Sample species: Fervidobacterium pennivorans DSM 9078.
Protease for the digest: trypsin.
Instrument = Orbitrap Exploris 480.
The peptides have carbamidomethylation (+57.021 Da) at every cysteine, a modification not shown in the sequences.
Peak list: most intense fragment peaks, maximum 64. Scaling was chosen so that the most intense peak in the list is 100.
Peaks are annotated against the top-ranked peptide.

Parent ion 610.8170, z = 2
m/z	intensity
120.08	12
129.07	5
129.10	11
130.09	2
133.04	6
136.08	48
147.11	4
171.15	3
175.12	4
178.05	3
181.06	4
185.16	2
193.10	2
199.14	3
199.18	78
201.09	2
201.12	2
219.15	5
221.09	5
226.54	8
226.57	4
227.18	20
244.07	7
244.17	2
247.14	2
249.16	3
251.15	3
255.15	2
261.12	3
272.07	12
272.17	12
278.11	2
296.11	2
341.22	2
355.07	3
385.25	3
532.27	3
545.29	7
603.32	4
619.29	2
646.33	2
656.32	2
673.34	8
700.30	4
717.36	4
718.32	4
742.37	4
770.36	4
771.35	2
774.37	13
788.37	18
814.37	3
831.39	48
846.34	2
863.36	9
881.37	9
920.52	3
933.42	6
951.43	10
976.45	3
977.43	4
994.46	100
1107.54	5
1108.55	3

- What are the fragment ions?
  532.27 (y4), 603.32 (y5 +A), 717.36 (y6 +N), 774.37 (y7 +G), 831.39 (y8 +G), 994.46 (y9 +Y), 1107.54 (y10 +I), 227.18 (b2 +LI), 814.37 (y8-NH3), 976.45 (y9-H2O), 977.43 (y9-NH3), 199.18 (a2), 193.10 (YG-CO internal), 221.09 (YG internal), 278.11 (YGG internal), 136.08 (Y immonium)

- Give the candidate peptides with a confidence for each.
  LIYGGNAREDL (prob. 0.99)

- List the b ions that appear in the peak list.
  b2.